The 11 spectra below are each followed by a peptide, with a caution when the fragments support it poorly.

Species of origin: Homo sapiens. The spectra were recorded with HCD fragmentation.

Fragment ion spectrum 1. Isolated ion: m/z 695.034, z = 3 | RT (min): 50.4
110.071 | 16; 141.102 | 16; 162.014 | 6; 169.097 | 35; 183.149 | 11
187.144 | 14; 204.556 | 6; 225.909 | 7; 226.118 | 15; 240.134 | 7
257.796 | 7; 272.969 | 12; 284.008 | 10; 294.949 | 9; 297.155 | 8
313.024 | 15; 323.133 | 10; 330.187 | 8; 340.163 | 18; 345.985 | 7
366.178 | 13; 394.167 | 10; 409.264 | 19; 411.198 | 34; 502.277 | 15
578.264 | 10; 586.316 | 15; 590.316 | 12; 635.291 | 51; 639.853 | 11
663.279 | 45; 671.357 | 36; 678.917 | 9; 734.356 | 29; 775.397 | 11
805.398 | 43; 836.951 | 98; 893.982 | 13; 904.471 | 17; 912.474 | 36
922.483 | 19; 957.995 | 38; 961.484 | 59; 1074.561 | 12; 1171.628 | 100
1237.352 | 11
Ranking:
* APAGNPGPLHPLGVAVGMAGSGR, probability 99%
Backbone bonds with an ion: 14 of 22
Fragment matches: 578.264 y6; 635.291 y7; 734.356 y8; 805.398 y9; 904.471 y10; 961.484 y11; 1074.561 y12; 1171.628 y13; 586.316 y13^2; 836.951 y18^2; 893.982 y19^2; 922.483 y20^2; 957.995 y21^2; 671.357 y22^3; 169.097 b2; 240.134 b3; 297.155 b4; 411.198 b5; 775.397 b9; 912.474 b10; 590.316 b13^2; 639.853 b14^2; 394.167 b5-NH3; 141.102 a2; 226.118 internal-PAG; 340.163 internal-PAGN; 366.178 internal-NPGP; 502.277 internal-PGPLH; 110.071 imm(H)

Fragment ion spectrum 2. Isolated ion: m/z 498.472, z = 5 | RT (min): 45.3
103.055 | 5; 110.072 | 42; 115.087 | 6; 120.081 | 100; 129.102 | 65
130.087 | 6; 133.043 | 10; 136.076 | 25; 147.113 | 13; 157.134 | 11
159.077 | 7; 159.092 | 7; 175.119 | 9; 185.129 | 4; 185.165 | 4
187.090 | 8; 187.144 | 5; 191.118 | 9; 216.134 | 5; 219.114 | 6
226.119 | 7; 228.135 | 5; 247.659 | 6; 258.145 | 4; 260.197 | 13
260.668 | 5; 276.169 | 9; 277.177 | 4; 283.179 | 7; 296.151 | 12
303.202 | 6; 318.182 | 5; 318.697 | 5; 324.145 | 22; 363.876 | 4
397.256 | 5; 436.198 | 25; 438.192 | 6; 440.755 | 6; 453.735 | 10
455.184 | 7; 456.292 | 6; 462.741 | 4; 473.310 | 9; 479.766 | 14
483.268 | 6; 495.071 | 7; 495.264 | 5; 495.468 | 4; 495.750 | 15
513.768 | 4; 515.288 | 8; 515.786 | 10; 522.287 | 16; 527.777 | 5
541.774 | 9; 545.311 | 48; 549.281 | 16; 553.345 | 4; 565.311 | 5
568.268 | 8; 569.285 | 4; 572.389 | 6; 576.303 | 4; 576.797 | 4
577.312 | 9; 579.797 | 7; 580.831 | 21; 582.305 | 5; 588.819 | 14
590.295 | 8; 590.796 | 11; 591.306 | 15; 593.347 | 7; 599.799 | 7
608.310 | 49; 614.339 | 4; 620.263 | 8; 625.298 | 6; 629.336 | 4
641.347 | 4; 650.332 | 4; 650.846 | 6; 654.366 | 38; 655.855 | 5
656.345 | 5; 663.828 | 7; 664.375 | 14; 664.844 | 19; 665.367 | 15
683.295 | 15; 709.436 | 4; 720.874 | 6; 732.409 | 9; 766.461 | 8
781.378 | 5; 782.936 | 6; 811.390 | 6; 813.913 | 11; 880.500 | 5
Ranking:
* HWMLDKLTGVFAPRPSTGPHKL, probability 99%
Backbone bonds with an ion: 15 of 21
Fragment matches: 260.197 y2; 397.256 y3; 247.659 y4^2; 276.169 y5^2; 545.311 y10^2; 363.876 y10^3; 580.831 y11^2; 654.366 y12^2; 732.409 y14^2; 782.936 y15^2; 522.287 y15^3; 324.145 b2; 455.184 b3; 568.268 b4; 683.295 b5; 811.390 b6; 462.741 b7^2; 541.774 b9^2; 591.306 b10^2; 664.844 b11^2; 318.182 y6-NH3^2; 453.735 b7-H2O^2; 582.305 b10-H2O^2; 296.151 a2; 495.071 p-NH3^5; 159.077 internal-TG; 191.118 internal-FA-CO; 219.114 internal-FA; 258.145 internal-TGV; 110.072 imm(H); 120.081 imm(F); 159.092 imm(W)

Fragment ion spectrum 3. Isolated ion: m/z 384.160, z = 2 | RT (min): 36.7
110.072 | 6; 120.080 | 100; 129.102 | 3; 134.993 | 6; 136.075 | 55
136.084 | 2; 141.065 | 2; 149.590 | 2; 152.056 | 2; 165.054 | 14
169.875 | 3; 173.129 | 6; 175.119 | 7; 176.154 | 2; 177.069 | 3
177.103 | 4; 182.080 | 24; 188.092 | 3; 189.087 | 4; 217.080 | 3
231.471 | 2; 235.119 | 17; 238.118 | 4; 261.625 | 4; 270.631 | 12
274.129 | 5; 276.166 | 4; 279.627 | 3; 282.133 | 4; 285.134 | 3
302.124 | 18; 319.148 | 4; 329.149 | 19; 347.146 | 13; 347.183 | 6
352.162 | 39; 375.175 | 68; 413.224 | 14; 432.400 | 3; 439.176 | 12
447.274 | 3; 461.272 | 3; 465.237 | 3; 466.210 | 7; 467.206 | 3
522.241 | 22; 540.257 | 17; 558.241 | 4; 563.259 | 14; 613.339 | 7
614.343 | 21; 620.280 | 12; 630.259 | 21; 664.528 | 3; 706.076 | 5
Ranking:
* M[Oxidation]GPHFY, probability 99%
Backbone bonds with an ion: 5 of 5
From protein: DNA replication complex GINS protein PSF3 (GINS3, Q9BRX5)
Position in protein: 112-117
Fragment matches: 182.080 y1; 329.149 y2; 466.210 y3; 563.259 y4; 282.133 y4^2; 620.280 y5; 439.176 b4; 141.065 b2-CH4SO; 238.118 b3-CH4SO; 375.175 b4-CH4SO; 522.241 b5-CH4SO; 177.069 a2; 352.162 p-CH4SO^2; 110.072 imm(H); 120.080 imm(F); 136.075 imm(Y)

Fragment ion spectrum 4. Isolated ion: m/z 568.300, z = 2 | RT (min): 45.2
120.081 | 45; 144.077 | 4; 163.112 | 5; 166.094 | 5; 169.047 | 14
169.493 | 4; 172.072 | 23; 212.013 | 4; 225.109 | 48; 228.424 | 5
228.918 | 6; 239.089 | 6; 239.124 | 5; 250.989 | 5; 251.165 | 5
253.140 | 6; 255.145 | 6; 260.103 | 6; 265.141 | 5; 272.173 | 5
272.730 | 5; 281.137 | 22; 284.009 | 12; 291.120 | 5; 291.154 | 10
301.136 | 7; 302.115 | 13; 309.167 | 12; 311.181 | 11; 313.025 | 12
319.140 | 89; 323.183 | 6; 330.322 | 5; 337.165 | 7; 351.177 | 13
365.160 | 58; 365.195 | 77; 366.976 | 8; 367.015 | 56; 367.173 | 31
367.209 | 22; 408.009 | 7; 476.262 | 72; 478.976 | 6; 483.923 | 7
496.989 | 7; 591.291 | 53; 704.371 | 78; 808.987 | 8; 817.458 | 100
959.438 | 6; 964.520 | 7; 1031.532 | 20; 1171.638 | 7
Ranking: not identified

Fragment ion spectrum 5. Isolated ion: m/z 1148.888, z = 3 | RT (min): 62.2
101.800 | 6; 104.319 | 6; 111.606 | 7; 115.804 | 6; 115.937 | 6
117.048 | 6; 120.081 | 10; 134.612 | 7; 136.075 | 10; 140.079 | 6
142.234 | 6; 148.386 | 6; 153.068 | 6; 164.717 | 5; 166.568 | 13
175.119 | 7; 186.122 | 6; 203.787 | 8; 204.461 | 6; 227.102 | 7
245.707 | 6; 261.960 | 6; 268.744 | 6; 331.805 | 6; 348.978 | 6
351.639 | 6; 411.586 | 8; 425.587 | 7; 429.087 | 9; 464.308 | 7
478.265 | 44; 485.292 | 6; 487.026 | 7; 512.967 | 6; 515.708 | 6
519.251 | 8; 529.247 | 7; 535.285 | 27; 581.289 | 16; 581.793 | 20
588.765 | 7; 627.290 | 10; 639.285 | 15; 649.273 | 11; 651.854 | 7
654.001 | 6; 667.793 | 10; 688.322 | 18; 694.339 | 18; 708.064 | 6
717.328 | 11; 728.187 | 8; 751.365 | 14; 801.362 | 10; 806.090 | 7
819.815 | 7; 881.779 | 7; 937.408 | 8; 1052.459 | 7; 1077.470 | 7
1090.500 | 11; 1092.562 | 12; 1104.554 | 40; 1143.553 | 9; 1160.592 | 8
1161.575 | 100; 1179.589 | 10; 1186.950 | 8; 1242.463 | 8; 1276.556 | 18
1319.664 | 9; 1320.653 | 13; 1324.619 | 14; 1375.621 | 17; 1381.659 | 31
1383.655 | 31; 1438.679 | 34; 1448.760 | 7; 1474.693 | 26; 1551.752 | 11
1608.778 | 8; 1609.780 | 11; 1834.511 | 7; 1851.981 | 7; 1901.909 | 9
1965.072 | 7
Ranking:
* GYSFGHPSSVAGEVVFNTGLGGYPEAITDPAYKG, probability 90%
Backbone bonds with an ion: 13 of 33
From protein: Carbamoyl-phosphate synthase [ammonia], mitochondrial (CPS1, P31327)
Position in protein: 58-91
Fragment matches: 535.285 y5; 751.365 y7; 1161.575 y11; 581.289 y11^2; 1324.619 y12; 1381.659 y13; 1438.679 y14; 1551.752 y15; 1608.778 y16; 649.273 b6; 1090.500 b11; 1276.556 b13; 1375.621 b14; 688.322 b14^2; 1474.693 b15; 186.122 y2-H2O; 1143.553 y11-H2O; 120.081 imm(F); 136.075 imm(Y); 581.793 y11^2 M+1; 1609.780 y16 M+1

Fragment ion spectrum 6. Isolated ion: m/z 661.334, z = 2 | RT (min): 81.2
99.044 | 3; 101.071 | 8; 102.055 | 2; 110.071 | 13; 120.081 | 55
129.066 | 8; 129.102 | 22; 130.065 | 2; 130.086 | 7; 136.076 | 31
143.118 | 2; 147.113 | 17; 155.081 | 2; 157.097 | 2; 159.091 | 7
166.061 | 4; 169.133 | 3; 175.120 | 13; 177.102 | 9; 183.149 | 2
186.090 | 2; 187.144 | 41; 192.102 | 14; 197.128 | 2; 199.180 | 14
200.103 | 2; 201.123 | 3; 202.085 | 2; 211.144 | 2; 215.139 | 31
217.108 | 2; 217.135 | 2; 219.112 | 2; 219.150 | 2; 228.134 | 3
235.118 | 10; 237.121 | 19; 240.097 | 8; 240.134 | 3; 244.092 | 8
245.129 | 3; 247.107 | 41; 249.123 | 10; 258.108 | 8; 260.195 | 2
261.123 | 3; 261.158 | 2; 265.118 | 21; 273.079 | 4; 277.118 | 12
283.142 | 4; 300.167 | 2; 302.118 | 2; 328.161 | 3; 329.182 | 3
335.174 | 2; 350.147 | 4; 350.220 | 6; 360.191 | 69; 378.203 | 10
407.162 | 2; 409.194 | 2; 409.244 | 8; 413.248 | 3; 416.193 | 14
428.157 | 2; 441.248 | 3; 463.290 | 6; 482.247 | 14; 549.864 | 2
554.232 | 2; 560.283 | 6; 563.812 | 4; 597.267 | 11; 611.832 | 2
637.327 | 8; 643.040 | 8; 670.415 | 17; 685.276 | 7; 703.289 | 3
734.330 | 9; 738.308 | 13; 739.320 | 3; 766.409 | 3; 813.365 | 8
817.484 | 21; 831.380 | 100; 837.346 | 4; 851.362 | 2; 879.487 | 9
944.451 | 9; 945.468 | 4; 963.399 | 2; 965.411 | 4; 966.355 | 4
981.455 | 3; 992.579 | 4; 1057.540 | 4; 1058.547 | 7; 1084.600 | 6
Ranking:
* YTLIPHDFGMK, probability 99%
Backbone bonds with an ion: 8 of 10
From protein: Poly [ADP-ribose] polymerase 1 (PARP1, P09874)
Position in protein: 737-747
Fragment matches: 147.113 y1; 335.174 y3; 482.247 y4; 597.267 y5; 734.330 y6; 831.380 y7; 416.193 y7^2; 944.451 y8; 1057.540 y9; 265.118 b2; 378.203 b3; 129.102 y1-H2O; 130.086 y1-NH3; 261.123 y2-NH3; 813.365 y7-H2O; 247.107 b2-H2O; 360.191 b3-H2O; 237.121 a2; 183.149 internal-IP-CO; 187.144 internal-TL-CO; 197.128 internal-TL-H2O; 211.144 internal-IP; 215.139 internal-TL; 235.118 internal-PH; 350.147 internal-PHD; 554.232 internal-PHDFG; 685.276 internal-PHDFGM; 110.071 imm(H); 120.081 imm(F); 136.076 imm(Y)

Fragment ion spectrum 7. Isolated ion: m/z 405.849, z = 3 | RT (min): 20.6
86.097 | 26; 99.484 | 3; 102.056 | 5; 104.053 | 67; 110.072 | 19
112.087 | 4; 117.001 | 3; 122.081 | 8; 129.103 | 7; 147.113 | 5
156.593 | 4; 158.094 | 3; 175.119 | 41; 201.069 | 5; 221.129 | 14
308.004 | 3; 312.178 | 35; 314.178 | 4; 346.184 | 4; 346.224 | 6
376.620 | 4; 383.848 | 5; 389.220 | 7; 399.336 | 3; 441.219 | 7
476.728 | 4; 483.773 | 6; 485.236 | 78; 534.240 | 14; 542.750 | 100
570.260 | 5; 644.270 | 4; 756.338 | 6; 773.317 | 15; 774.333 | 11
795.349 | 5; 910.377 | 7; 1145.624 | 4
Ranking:
* MDGRWEEHR, probability 99%
Backbone bonds with an ion: 7 of 8
From protein: Desmoglein-2 (DSG2, Q14126)
Position in protein: 714-722
Fragment matches: 175.119 y1; 312.178 y2; 156.593 y2^2; 441.219 y3; 570.260 y4; 756.338 y5; 485.236 y7^2; 542.750 y8^2; 158.094 y1-NH3; 476.728 y7-NH3^2; 534.240 y8-NH3^2; 102.056 imm(E); 104.053 imm(M); 110.072 imm(H); 112.087 imm(R-NH3)

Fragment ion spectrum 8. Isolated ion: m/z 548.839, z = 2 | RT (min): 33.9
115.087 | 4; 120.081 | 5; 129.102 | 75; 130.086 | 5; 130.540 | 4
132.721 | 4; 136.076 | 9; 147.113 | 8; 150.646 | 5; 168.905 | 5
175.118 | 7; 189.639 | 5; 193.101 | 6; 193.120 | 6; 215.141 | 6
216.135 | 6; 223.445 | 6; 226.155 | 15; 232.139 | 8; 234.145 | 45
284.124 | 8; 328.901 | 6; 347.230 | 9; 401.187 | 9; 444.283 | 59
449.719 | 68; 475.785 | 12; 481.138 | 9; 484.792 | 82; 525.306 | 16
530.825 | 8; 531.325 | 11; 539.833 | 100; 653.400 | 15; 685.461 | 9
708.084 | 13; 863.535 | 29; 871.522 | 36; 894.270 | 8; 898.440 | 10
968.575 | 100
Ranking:
* KPGELKPLSK, probability 99%
Backbone bonds with an ion: 8 of 9
From protein: Protein sprouty homolog 2 (SPRY2, O43597)
Position in protein: 159-168
Fragment matches: 147.113 y1; 234.145 y2; 347.230 y3; 444.283 y4; 685.461 y6; 871.522 y8; 968.575 y9; 484.792 y9^2; 226.155 b2; 525.306 b5; 653.400 b6; 863.535 b8; 475.785 b9^2; 129.102 y1-H2O; 130.086 y1-NH3; 216.135 y2-H2O; 539.833 p-H2O^2; 284.124 internal-PGE

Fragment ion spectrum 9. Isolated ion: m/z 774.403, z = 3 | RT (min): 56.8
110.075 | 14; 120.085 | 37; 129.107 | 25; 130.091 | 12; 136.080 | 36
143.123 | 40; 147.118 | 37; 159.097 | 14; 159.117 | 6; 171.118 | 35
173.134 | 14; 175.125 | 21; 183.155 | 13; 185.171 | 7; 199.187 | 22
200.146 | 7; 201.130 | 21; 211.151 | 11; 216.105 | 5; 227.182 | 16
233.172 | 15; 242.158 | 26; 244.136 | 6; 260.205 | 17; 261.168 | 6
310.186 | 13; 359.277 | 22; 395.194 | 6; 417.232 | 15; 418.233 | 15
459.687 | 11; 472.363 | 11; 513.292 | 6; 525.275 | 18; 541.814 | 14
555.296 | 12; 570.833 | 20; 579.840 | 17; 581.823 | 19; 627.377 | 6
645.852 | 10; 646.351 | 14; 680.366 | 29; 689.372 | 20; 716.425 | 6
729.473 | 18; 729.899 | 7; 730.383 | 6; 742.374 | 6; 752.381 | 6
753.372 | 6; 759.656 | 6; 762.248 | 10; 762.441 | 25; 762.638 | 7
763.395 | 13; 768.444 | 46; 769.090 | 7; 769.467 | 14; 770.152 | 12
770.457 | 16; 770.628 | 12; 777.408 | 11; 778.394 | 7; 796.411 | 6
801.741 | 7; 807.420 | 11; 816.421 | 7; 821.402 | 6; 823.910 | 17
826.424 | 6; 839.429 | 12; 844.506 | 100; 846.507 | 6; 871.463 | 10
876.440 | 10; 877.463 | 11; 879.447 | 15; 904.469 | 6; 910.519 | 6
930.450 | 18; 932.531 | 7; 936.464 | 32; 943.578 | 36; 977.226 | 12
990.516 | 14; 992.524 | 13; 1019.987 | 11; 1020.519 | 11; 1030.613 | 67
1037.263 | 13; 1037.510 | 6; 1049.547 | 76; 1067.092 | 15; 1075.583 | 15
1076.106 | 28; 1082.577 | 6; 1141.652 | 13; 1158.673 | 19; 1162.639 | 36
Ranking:
* AVTEDKYEILQ[Deamidated]SVDDAAIVIK, probability 30%
* AVTEDKYEILQSVDDAAIVIK as its M+1 isotope, probability 30%
* something unlisted, probability 40%
The 1 Da shift has two readings: isotope or deamidation.
Fragment matches, taking the likeliest candidate: 395.194 b7-H2O^2; 730.383 b13-H2O^2

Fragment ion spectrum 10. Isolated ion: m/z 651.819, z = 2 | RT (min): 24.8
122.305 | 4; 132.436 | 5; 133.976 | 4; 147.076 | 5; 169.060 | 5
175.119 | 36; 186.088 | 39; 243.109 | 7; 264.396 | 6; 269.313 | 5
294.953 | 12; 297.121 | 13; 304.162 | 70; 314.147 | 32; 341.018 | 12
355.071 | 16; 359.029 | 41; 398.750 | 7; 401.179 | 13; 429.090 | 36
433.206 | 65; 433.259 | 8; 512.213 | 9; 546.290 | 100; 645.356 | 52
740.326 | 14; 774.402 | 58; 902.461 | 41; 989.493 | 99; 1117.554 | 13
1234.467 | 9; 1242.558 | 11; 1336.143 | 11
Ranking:
* ANQSQEVLEER, probability 99%
Backbone bonds with an ion: 9 of 10
From protein: Spermatogenesis-associated protein 19, mitochondrial (SPATA19, Q7Z5L4)
Position in protein: 101-111
Fragment matches: 175.119 y1; 304.162 y2; 433.206 y3; 546.290 y4; 645.356 y5; 774.402 y6; 902.461 y7; 989.493 y8; 1117.554 y9; 186.088 b2; 314.147 b3; 401.179 b4; 169.060 b2-NH3; 297.121 b3-NH3; 512.213 b5-NH3; 740.326 b7-NH3; 243.109 internal-NQ

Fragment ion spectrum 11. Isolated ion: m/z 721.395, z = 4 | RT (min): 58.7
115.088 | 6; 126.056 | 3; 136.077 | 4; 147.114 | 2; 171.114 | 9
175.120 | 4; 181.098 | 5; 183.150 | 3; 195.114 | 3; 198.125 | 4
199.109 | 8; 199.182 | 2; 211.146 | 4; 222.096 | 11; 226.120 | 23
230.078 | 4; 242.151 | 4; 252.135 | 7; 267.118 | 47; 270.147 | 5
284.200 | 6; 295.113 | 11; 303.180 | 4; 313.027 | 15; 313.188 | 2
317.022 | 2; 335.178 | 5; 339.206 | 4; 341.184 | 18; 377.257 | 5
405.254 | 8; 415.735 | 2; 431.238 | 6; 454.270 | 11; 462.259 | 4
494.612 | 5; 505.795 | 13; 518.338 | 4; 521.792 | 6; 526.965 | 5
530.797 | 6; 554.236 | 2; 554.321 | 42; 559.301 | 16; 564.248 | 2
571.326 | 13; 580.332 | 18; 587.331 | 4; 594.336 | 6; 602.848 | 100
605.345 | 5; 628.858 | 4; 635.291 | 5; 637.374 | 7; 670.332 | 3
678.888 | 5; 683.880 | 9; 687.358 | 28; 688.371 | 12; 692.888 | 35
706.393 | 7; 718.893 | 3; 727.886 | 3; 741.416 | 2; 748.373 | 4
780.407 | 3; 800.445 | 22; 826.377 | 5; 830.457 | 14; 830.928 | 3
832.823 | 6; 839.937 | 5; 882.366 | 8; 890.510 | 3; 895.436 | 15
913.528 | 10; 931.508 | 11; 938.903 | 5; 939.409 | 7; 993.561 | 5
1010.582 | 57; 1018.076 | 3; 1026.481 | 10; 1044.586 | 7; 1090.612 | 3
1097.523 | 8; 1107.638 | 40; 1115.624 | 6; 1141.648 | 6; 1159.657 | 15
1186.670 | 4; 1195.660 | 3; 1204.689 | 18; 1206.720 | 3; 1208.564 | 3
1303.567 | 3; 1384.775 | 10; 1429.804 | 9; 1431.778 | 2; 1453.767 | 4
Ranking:
* MYPTAAITPIAHSVPQPPPLLQQQQR, probability 99%
Backbone bonds with an ion: 15 of 25
From protein: CUGBP Elav-like family member 5 (CELF5, Q8N6W0)
Position in protein: 369-394
Fragment matches: 175.120 y1; 303.180 y2; 431.238 y3; 559.301 y4; 687.358 y5; 800.445 y6; 913.528 y7; 1010.582 y8; 505.795 y8^2; 1107.638 y9; 554.321 y9^2; 1204.689 y10; 602.848 y10^2; 1429.804 y12; 295.113 b2; 564.248 b5; 635.291 b6; 748.373 b7; 1453.767 b14; 839.937 b16^2; 670.332 y5-NH3; 993.561 y8-NH3; 1090.612 y9-NH3; 594.336 y10-NH3^2; 1186.670 y22-H2O^2; 830.928 b16-H2O^2; 267.118 a2; 171.114 internal-PT-CO; 181.098 internal-PT-H2O; 183.150 internal-PI-CO; 195.114 internal-PP; 198.125 internal-PQ-CO; 199.109 internal-PT; 211.146 internal-PI; 226.120 internal-PQ; 242.151 internal-LQ; 252.135 internal-PTA-H2O; 270.147 internal-PTA; 341.184 internal-PTAA; 405.254 internal-PPPL; 454.270 internal-PTAAI; 518.338 internal-PPPLL; 605.345 internal-PIAHSV; 136.077 imm(Y)